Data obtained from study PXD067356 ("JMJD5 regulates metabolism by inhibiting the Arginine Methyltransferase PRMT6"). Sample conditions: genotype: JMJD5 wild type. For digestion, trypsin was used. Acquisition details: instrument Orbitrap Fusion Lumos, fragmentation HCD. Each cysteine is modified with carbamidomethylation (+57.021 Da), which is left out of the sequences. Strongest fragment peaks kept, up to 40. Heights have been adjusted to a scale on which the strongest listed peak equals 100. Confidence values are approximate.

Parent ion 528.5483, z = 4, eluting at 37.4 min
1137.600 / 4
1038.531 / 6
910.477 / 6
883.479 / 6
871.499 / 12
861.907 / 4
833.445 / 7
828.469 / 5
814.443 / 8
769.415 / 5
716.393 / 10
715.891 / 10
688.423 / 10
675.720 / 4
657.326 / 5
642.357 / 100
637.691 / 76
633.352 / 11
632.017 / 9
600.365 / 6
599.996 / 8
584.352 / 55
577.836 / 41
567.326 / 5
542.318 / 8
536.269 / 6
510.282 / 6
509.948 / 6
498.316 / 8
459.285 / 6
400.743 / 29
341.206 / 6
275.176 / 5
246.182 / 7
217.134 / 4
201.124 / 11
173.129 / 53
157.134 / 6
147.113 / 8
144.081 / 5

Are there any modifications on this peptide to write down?
No modifications to list.

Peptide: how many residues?
The peptide has 19 residues.

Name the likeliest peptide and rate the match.
* SLLRNPFEAIRPGSAQQVK 0.99

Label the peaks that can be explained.
ion	m/z
y(1)	147.113
a(2)	173.129
b(2)	201.124
y(2)	246.182
b(6)^2+	341.206
y(14)^3+	509.948
y(14)^3+ isotope	510.282
y(10)^2+	542.318
b(5)-NH3	567.326
y(11)^2+	577.836
b(5)	584.352
y(16)^3+	599.996
y(12)-H2O^2+	633.352
y(17)^3+	637.691
y(12)^2+	642.357
y(13)^2+	715.891
y(13)^2+ isotope	716.393
y(8)	814.443
b(7)	828.469

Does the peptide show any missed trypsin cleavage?
Missed cleavage count: 1; located after R4.

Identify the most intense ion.
m/z 642.357 corresponds to y(12)^2+, i.e. the last 12 residues (EAIRPGSAQQVK), charge 2+.

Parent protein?
Claspin (CLSPN, Q9HAW4, Homo sapiens), residues 1233 to 1251.